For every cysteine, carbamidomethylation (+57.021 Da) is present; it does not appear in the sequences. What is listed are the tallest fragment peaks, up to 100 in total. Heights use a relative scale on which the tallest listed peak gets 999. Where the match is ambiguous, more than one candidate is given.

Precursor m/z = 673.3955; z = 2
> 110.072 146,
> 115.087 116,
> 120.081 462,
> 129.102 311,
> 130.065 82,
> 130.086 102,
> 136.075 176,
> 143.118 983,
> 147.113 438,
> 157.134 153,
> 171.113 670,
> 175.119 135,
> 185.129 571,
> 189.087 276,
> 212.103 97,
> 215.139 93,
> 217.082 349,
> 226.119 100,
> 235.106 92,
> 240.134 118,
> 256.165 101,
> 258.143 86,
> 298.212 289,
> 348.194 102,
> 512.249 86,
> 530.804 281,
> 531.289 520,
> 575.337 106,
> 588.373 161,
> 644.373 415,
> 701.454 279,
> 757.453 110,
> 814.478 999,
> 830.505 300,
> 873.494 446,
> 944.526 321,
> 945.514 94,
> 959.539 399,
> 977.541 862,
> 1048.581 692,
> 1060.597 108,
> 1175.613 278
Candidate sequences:
* LAIAYGLISTPAR, 0.99
Molecular formula: C62H104N16O17
Calculated mass: 1344.7765 Da
Intensity explained: 60%
Observed mass: 1344.776 Da
Stretches of unproven order: L1-A2, S9-A12
Assigned peaks:
- 136.075: immonium Y
- 143.118: int GL-CO
- 157.134: a2
- 171.113: int GL
- 175.119: y1
- 185.129: b2
- 189.087: int ST
- 235.106: int AY
- 256.165: int AIA
- 298.212: b3
- 348.194: int IAY
- 531.289: y5
- 644.373: y6
- 757.453: y7
- 814.478: y8
- 959.539: y9-H2O
- 977.541: y9
- 1048.581: y10

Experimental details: Peptides were generated by digestion with trypsin. Spectrometer: Q Exactive.